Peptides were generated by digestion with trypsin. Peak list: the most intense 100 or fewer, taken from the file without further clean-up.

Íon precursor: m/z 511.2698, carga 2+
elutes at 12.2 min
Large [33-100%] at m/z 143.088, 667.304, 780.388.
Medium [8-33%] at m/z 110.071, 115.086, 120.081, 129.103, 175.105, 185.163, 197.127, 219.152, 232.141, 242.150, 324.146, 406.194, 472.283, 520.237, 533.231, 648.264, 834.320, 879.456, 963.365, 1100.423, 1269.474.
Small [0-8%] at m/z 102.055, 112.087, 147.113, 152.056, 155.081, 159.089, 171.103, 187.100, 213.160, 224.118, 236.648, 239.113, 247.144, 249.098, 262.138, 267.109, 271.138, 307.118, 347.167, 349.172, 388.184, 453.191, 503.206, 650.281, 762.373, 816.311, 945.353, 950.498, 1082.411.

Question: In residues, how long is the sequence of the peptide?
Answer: Peptide length = 10 residues.

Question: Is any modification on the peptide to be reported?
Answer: The answer is no.

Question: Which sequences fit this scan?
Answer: AAVIFNGSDK (99%)

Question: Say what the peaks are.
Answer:
147.113 → y1
262.138 → y2
349.172 → y3
406.194 → y4
520.237 → y5
667.304 → y6
780.388 → y7
879.456 → y8
950.498 → y9
242.150 → b3
129.103 → y1-18
388.184 → y4-18
503.206 → y5-17
650.281 → y6-17
762.373 → y7-18
115.086 → a2
185.163 → int(VI-28)
213.160 → int(VI)
120.081 → imm. F

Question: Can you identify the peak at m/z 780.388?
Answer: Assignment for m/z 780.388: y7, i.e. the last 7 residues (IFNGSDK), charge 1+.

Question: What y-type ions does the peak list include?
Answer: y1, y2, y3, y4, y5, y6, y7, y8 and y9.